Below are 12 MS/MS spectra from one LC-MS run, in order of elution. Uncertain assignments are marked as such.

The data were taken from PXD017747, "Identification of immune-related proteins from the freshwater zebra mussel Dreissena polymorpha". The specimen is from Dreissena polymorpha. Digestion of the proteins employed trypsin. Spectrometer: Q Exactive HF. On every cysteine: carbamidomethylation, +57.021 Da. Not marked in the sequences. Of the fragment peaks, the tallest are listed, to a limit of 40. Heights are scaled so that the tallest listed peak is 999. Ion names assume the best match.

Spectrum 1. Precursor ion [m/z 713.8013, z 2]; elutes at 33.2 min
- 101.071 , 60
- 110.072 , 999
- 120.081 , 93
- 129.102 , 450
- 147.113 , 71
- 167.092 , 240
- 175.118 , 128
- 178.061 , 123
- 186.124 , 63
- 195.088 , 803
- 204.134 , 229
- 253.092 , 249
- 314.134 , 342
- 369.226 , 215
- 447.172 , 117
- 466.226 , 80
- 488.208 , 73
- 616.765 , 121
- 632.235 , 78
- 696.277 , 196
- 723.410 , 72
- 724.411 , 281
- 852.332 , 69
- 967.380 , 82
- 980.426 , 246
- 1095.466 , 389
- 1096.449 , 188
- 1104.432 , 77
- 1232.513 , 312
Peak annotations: y1 (147.11), y2 (204.13), y4 (466.23), y8 (980.43), y9 (1095.47), y10 (1232.51), y10^2 (616.77), b2 (195.09), b4 (447.17), y1-H2O (129.10), y2-H2O (186.12), b3-H2O (314.13), a2 (167.09), internal-HD (253.09), imm. H (110.07), imm. F (120.08)
Assignment: GHHDITYDFDGK + a sodium ion in place of a proton (+21.982 Da) (site open)
Est. probability: 0.90

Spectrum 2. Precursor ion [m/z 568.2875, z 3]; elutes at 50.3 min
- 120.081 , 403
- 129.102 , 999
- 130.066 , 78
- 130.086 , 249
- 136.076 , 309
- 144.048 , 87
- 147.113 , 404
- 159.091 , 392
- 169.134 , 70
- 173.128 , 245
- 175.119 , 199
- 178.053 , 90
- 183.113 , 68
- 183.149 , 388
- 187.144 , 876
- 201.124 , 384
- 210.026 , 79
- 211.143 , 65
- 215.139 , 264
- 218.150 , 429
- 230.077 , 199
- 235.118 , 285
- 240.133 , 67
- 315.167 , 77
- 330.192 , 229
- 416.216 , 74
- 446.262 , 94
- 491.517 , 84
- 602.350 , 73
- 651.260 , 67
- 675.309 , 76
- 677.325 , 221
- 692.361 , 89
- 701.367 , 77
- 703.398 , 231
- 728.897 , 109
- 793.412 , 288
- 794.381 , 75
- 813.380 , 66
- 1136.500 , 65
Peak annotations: y1 (147.11), y2 (218.15), y4 (446.26), y6 (602.35), y7 (703.40), y12^2 (677.33), b2 (235.12), b6 (675.31), y1-H2O (129.10), y1-NH3 (130.09), y2-NH3 (201.12), y3-H2O (315.17), b3-H2O (330.19), imm. W (159.09)
Assignment: HPIPDDHWTGVLDAK isolated at M+2
Est. probability: 0.99

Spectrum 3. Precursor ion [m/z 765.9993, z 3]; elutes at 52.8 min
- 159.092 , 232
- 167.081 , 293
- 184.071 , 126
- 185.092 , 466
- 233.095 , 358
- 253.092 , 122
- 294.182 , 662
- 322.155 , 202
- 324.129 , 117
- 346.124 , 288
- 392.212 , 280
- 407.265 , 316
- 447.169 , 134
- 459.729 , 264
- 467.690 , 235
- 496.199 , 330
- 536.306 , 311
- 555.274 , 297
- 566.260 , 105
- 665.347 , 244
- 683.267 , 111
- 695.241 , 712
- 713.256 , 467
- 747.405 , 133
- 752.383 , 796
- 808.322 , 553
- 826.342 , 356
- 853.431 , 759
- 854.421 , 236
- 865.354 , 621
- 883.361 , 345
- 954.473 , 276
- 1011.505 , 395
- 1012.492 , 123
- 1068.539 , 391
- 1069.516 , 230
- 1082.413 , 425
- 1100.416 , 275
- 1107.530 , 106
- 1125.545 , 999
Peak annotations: y2 (294.18), y3 (407.27), y4 (536.31), y5 (665.35), y6 (752.38), y7 (853.43), y8 (954.47), y9 (1011.51), y11 (1125.55), b6 (713.26), b7 (826.34), b8 (883.36), b10 (1100.42), y11-H2O (1107.53), b6-H2O (695.24), b7-H2O (808.32), b8-H2O (865.35), b10-H2O (1082.41), a2 (233.10), internal-HD (253.09), internal-AHD (324.13), internal-SEE (346.12)
Assignment: EMEAHDLGCGAGGGTTSEEIFK
Est. probability: 0.75

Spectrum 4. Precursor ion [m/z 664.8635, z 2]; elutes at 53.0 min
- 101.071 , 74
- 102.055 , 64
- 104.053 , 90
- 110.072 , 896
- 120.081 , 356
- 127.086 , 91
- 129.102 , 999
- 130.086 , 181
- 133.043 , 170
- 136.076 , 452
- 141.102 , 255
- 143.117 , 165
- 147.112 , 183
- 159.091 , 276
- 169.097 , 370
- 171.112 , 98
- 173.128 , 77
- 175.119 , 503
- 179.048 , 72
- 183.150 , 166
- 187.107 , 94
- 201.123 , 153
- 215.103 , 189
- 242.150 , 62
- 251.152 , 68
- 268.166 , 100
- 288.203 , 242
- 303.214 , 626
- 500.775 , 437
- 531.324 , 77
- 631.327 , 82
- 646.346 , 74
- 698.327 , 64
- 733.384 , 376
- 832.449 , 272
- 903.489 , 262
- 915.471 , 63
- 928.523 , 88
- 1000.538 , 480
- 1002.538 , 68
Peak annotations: y1 (175.12), y2 (303.21), y4 (531.32), y5 (646.35), y6 (733.38), y7 (832.45), y8 (903.49), y9 (1000.54), y9^2 (500.78), b2 (215.10), a2 (187.11), internal-PAV (268.17)
Assignment: VDLPAVSDIDKR isolated at M+1
Est. probability: 0.99

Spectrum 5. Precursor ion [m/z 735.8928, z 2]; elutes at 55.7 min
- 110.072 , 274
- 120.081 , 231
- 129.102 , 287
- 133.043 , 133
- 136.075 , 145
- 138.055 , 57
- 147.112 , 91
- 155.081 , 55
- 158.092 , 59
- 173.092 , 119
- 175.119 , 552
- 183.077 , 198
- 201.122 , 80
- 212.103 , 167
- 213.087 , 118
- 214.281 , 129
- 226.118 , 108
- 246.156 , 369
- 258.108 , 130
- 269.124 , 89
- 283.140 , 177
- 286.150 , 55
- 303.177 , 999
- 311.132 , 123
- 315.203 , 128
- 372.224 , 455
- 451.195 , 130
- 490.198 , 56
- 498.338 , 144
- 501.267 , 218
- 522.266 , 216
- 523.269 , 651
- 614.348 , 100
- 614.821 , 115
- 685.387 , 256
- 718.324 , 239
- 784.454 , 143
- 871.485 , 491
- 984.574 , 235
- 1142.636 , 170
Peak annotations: nothing assigned
Assignment: unidentified

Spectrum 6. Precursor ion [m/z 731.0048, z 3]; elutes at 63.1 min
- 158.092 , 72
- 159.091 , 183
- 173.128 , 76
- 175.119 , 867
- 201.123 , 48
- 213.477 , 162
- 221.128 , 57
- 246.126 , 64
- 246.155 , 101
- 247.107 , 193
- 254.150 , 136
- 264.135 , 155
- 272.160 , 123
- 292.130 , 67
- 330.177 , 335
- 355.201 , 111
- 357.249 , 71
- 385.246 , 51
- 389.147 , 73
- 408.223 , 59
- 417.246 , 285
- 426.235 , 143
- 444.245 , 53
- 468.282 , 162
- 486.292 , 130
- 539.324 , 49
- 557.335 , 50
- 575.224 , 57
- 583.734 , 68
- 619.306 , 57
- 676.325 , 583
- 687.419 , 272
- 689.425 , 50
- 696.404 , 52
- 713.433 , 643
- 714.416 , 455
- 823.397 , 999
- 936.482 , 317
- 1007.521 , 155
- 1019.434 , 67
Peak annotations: y1 (175.12), y3 (417.25), y5 (619.31), y6 (676.33), y7 (823.40), y8 (936.48), y9 (1007.52), b2 (292.13), y1-NH3 (158.09), b3-NH3 (389.15), b4-NH3 (575.22), b8-NH3 (1019.43), b9-NH3^2 (583.73), a2 (264.14), imm. W (159.09)
Assignment: QYNWKDSNM[Oxidation]ALFGSDLER isolated at M+1
Est. probability: 0.90

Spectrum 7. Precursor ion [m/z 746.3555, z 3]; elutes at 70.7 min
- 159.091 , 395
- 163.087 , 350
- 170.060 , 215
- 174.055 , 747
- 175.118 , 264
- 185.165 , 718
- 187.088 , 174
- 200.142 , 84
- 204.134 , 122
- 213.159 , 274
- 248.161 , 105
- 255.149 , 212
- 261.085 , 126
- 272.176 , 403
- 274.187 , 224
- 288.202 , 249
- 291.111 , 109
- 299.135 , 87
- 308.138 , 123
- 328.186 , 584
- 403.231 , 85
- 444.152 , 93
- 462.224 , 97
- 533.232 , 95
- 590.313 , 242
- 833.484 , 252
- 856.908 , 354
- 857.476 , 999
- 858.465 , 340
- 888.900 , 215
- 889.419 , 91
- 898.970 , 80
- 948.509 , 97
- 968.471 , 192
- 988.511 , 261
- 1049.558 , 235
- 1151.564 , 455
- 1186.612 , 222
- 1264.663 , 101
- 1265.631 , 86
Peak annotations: y1 (175.12), y2 (274.19), y3 (403.23), y7 (833.48), y8 (948.51), y9 (1049.56), y10 (1186.61), y15^2 (888.90), b2 (213.16), b3 (328.19), y15-CH4SO^2 (856.91), a2 (185.17), internal-PCAD (444.15)
Assignment: IVDMPCADM[Oxidation]HTDAFLVEVR isolated at M+2
Est. probability: 0.85

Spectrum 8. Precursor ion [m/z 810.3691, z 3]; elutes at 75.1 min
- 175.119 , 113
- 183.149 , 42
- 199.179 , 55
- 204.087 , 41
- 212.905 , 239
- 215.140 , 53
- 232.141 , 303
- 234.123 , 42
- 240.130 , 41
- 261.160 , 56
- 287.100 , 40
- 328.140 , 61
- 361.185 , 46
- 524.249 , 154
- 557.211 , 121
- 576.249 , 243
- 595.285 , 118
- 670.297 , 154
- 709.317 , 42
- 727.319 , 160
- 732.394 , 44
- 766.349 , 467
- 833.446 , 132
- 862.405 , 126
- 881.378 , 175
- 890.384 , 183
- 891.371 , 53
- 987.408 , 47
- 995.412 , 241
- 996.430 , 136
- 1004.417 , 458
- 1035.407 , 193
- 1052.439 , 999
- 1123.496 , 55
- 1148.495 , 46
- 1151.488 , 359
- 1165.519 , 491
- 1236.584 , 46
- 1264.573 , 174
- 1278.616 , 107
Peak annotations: y1 (175.12), y2 (232.14), y3 (361.19), y4 (524.25), y5 (595.29), y6 (709.32), y7 (766.35), y8 (881.38), y9 (995.41), y10 (1052.44), y11 (1165.52), y12 (1278.62), b2 (328.14), b4 (557.21), b5 (670.30), b6 (727.32), b7 (890.38), b8 (1004.42), b9 (1151.49), b9^2 (576.25), b10 (1264.57), y10-NH3 (1035.41), y11-NH3 (1148.50), b8-NH3 (987.41), a9 (1123.50), a10 (1236.58), internal-FL (261.16), internal-GND (287.10)
Assignment: HW[Trp->Kynurenin]NDIGYNFLIGNDGNAYEGR
Est. probability: 0.90

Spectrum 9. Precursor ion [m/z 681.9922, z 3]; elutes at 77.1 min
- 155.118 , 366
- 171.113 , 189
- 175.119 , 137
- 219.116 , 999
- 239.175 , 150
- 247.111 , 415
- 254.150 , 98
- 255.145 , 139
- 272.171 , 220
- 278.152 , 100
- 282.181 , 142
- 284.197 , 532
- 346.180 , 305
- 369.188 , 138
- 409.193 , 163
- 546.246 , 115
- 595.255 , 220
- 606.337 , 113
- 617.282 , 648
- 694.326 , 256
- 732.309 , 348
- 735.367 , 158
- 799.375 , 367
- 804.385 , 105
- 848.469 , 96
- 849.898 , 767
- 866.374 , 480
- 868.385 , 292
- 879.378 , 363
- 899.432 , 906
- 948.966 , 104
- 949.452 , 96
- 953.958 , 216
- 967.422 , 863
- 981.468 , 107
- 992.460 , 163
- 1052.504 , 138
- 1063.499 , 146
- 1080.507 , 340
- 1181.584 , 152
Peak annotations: y1 (175.12), y2 (272.17), y4 (546.25), y5 (617.28), y6 (732.31), y7 (879.38), y8 (992.46), y9 (1063.50), y15^2 (799.38), y16^2 (849.90), y17^2 (899.43), y18^2 (948.97), b2 (247.11), b3 (346.18), b9 (868.39), b10 (981.47), b11 (1052.50), y2-NH3 (255.15), y3-NH3 (369.19), b3-CH4SO (282.18), b9-CH4SO (804.39), a2 (219.12)
Assignment: M[Oxidation]VVTGAAAEIALFDACNPR plus a sodium ion in place of a proton (+21.982 Da), site not determined
Est. probability: 0.90

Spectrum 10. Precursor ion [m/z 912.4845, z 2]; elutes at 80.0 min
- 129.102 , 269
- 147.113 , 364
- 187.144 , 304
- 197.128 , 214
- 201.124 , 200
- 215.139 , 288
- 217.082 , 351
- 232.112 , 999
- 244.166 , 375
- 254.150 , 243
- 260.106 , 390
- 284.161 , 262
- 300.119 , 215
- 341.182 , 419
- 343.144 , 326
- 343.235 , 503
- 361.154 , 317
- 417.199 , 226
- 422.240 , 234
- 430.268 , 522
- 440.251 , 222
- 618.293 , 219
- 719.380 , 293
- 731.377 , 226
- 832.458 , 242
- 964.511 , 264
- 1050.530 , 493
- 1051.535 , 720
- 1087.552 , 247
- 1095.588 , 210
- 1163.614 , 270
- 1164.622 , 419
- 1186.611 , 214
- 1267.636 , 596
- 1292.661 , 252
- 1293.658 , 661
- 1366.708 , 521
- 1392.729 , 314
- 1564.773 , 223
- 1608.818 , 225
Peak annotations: y1 (147.11), y3 (343.24), y4 (430.27), y7 (719.38), y8 (832.46), y10 (1050.53), y11 (1163.61), y12 (1292.66), b2 (215.14), y1-H2O (129.10), b2-H2O (197.13), b3-H2O (284.16), a2 (187.14), internal-TSEV (417.20), y10 M+1 (1051.54), y11 M+1 (1164.62), y12 M+1 (1293.66)
Assignment: ITSEVELSMLSMASPVK isolated at M+2
Est. probability: 0.90

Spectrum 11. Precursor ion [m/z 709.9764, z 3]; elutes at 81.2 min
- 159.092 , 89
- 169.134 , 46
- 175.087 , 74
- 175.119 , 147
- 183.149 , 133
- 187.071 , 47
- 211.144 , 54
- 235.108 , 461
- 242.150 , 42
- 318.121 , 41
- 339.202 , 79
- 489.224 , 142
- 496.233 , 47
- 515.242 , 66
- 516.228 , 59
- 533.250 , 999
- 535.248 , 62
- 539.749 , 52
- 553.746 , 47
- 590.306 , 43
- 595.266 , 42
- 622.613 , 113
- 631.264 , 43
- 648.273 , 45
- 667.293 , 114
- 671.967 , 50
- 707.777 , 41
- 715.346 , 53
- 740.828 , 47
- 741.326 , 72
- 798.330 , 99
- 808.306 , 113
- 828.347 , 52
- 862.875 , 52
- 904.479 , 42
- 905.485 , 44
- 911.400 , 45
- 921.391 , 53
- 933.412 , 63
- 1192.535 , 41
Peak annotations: y1 (175.12), y4 (533.25), y5 (648.27), y6 (808.31), y7 (921.39), y11^2 (707.78), y13^2 (828.35), y15^2 (933.41), y15^3 (622.61), y2-NH3 (318.12), y4-H2O (515.24), y4-NH3 (516.23), a2 (235.11), internal-PL-CO (183.15), internal-PL (211.14), internal-LQ (242.15), internal-PLQ (339.20)
Assignment: DFPLQLPQETLCDPTCR and a calcium ion in place of two protons (+37.947 Da), position not fixed by the fragments
Est. probability: 0.90

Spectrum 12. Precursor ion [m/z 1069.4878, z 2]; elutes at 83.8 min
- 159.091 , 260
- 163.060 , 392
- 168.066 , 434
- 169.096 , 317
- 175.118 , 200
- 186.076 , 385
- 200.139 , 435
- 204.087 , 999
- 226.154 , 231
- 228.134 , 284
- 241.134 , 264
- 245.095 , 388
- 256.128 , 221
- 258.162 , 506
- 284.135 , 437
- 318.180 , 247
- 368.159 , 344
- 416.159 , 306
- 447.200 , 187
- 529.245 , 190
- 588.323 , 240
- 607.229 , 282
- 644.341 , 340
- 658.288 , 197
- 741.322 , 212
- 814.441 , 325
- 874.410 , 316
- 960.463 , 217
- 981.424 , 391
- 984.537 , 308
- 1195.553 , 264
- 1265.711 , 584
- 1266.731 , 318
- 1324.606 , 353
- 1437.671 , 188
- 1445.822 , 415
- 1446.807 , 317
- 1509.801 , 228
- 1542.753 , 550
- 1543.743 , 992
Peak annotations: y3 (284.14), y4 (447.20), y5 (607.23), y8 (981.42), y10 (1195.55), y11 (1324.61), y12 (1437.67), a2 (258.16), internal-PAS (256.13), internal-PASC (416.16), internal-PASCI (529.25), internal-PASCIE (658.29), imm. W (159.09)
Assignment: WVPASCIETINFLCYHAG
Est. probability: 0.90